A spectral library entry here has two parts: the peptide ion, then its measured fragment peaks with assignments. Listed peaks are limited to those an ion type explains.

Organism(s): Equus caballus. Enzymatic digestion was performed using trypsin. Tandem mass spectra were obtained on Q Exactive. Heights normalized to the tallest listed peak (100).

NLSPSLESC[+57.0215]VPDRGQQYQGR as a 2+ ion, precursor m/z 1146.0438
101.071  4 (imm Q)
112.087  17 (imm R-NH3)
136.075  6 (imm Y)
157.097  10 (internal SP-CO)
157.108  6 (y1-H2O)
158.092  10 (y1-NH3)
167.081  8 (internal SP-H2O)
175.118  42 (y1)
183.112  8 (internal LS-H2O)
185.092  20 (internal SP)
200.139  54 (a2)
201.123  4 (internal LS)
211.107  16 (b2-NH3)
228.134  80 (b2)
232.140  17 (y2)
248.070  5 (internal SC[+57.0215])
254.113  8 (internal SPS-H2O)
272.124  8 (internal SPS)
280.165  13 (internal LSP-H2O)
292.128  6 (internal QY)
297.155  10 (b3-H2O)
298.139  9 (b3-NH3)
298.174  10 (internal LSP)
315.165  21 (b3)
330.165  5 (internal SLE)
343.172  8 (y3-NH3)
360.197  13 (y3)
427.217  27 (internal PSLE)
514.250  12 (internal PSLES)
523.261  14 (y4)
602.793  11 (y10^2)
651.320  9 (y5)
652.329  13 (y11^2)
674.280  5 (internal PSLESC[+57.0215])
741.377  6 (b7)
767.351  4 (y13-NH3^2)
775.858  57 (y13^2)
779.376  4 (y6)
836.399  43 (y7)
840.381  4 (y14^2)
896.925  4 (y15^2)
975.472  21 (y8-NH3)
980.452  10 (y17-NH3^2)
988.962  23 (y17^2)
992.499  50 (y8)
1032.478  15 (y18^2)
1089.517  10 (y9-H2O)
1090.504  6 (y9-NH3)
1137.037  24 (precursor-H2O^2)
1137.533  100 (precursor-NH3^2)
1187.552  72 (y10-NH3)
1204.579  7 (y10)
1286.621  12 (y11-NH3)
1299.589  5 (b12)
1446.649  6 (y12-NH3)
1455.681  4 (b13)
1533.682  20 (y13-NH3)
1662.717  10 (y14-NH3)
1862.836  4 (y16-NH3)
1959.901  11 (y17-NH3)
Conf.: firm, 99%

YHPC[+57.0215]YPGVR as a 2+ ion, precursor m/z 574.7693
110.071  77 (imm H)
112.087  2 (imm R-NH3)
133.043  1 (imm C(cam))
136.075  17 (imm Y)
155.081  5 (internal PG)
158.092  4 (y1-NH3)
175.119  19 (y1)
230.095  8 (internal PC[+57.0215]-CO)
235.118  3 (internal HP)
254.149  6 (internal PGV)
257.160  1 (y2-NH3)
258.090  20 (internal PC[+57.0215])
273.134  41 (a2)
274.187  1 (y2)
296.106  2 (internal C[+57.0215]Y-CO)
301.129  84 (b2)
314.181  2 (y3-NH3)
318.145  1 (internal YPG)
324.101  1 (internal C[+57.0215]Y)
411.234  25 (y4-NH3)
417.212  1 (internal YPGV)
421.153  9 (internal PC[+57.0215]Y)
424.706  5 (y7^2)
428.261  16 (y4)
493.236  2 (y8^2)
591.324  11 (y5)
734.327  1 (y6-NH3)
751.353  13 (y6)
831.381  5 (y7-NH3)
848.406  100 (y7)
Conf.: firm, 99%

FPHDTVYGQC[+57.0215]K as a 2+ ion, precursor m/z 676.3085
101.071  8 (imm Q)
110.071  100 (imm H)
120.081  25 (imm F)
129.102  30 (y1-H2O)
130.086  17 (y1-NH3)
133.043  16 (imm C(cam))
136.075  17 (imm Y)
147.113  18 (y1)
173.128  2 (internal TV-CO)
186.087  6 (internal GQ)
201.123  10 (internal TV)
207.123  6 (internal PH-CO)
217.081  5 (internal DT)
217.133  7 (a2)
221.092  3 (internal YG)
235.118  21 (internal PH)
245.128  5 (b2)
253.092  31 (internal HD)
289.132  7 (y2-H2O)
290.116  5 (y2-NH3)
298.139  4 (internal DTV-H2O)
307.143  35 (y2)
316.150  4 (internal DTV)
336.129  3 (internal HDT-H2O)
349.149  3 (internal YGQ)
350.146  5 (internal PHD)
354.140  8 (internal HDT)
364.176  7 (b3-H2O)
382.186  5 (b3)
417.189  6 (y3-H2O)
418.173  6 (y3-NH3)
435.199  7 (y3)
451.193  3 (internal PHDT)
453.207  7 (internal HDTV)
475.196  4 (y4-NH3)
492.222  16 (y4)
550.260  3 (internal PHDTV)
554.246  13 (y9^2)
655.285  17 (y5)
754.351  4 (y6)
855.399  11 (y7)
970.428  13 (y8)
1107.484  5 (y9)
Conf.: firm, 99%

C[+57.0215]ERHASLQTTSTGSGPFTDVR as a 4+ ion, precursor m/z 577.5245
101.071  12 (imm Q)
102.055  13 (imm E)
110.071  10 (imm H)
120.081  20 (imm F)
175.119  24 (y1)
274.187  100 (y2)
362.152  7 (b6-H2O^2)
367.695  9 (y6^2)
371.157  16 (b6^2)
387.202  6 (y7-H2O^2)
389.214  6 (y3)
427.700  10 (b7^2)
446.181  5 (b3)
461.200  7 (internal PFTD)
490.260  20 (y4)
491.729  30 (b8^2)
533.246  18 (b9-H2O^2)
542.253  7 (b9^2)
583.239  5 (b4)
637.329  28 (y5)
716.350  10 (y20^3)
734.382  22 (y6)
741.307  7 (b6)
791.406  7 (y7)
854.390  11 (b7)
935.457  5 (y9)
982.448  9 (b8)
Conf.: firm, 99%